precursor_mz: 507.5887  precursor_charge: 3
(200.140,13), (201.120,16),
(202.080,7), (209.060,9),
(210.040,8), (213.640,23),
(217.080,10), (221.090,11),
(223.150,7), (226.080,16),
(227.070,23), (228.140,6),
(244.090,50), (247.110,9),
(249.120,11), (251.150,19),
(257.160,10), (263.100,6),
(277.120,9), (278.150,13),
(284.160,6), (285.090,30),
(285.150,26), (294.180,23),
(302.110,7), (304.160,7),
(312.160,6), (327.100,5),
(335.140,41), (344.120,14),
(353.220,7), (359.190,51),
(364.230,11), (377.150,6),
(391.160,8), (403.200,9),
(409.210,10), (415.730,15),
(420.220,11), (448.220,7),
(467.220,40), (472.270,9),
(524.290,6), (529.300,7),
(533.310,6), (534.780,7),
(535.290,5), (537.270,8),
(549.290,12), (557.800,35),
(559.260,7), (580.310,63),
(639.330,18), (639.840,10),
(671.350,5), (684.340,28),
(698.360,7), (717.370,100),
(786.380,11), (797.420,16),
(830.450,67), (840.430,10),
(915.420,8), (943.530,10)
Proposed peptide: DQYGNILHLYER
Match confidence: near certain, 99%
Formula: C68H101N19O21
Precursor error: +1.5 ppm
Intensity explained: 55%
Backbone bonds with an ion: 9 of 11
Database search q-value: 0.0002
Specificity: one end was not made by the enzyme
Residues the ladder does not order: D1-Q2, E11-R12
Peaks accounted for: 221.090 internal-YG; 226.080 b2-H2O; 227.070 b2-NH3; 244.090 b2; 251.150 internal-LH; 304.160 y2; 359.190 y5^2+; 364.230 internal-ILH; 415.730 y6^2+; 448.220 internal-YGNI; 467.220 y3; 472.270 y7^2+; 529.300 y8^2+; 549.290 y9-NH3^2+; 557.800 y9^2+; 580.310 y4; 639.330 y10^2+; 717.370 y5; 786.380 b7-H2O; 830.450 y6; 943.530 y7

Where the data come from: The sample was sourced from Rattus norvegicus. The enzyme used for digestion was trypsin. Instrument | Q Exactive HF-X.